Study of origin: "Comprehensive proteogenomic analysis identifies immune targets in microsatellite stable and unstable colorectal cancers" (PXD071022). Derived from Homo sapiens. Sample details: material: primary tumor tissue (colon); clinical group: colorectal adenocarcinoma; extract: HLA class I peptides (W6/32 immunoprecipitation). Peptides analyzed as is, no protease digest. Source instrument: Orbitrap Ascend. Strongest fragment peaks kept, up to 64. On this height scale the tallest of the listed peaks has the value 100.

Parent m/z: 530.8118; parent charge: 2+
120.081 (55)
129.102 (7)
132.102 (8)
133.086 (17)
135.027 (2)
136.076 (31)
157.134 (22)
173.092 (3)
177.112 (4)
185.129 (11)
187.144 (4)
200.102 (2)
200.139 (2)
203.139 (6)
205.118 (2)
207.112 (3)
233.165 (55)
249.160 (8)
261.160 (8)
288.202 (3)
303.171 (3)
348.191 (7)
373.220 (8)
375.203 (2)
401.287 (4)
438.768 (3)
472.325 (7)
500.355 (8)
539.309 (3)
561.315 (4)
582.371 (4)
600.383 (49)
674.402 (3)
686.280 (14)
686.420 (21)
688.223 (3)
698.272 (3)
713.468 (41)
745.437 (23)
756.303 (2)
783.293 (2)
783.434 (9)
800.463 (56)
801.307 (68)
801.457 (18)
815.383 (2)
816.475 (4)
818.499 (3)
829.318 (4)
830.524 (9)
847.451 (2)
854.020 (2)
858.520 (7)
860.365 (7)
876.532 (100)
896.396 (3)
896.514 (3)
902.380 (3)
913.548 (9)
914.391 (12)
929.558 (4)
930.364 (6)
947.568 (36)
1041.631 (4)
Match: FLNGEVIRL
Chance of being right: 99%
Competing matches: none close
Modified residues: none; Molecular formula: C49H81N13O13; Monoisotopic mass: 1059.6077 Da; Bonds covered: 7 of 8; Source protein: 3-hydroxyacyl-CoA dehydrogenase type-2 (HSD17B10, Q99714); Species: Homo sapiens; Precursor neutral mass: 1059.609 Da; Order not fixed by the main ion series: G4-E5
Peak annotations:
- immonium F, 120.08
- y1, 132.10
- a2, 233.17
- b2, 261.16
- y2, 288.20
- b3, 375.20
- y3, 401.29
- y4, 500.36
- y6, 686.42
- y7-NH3, 783.43
- y7, 800.46
- y8-NH3, 896.51
- y8, 913.55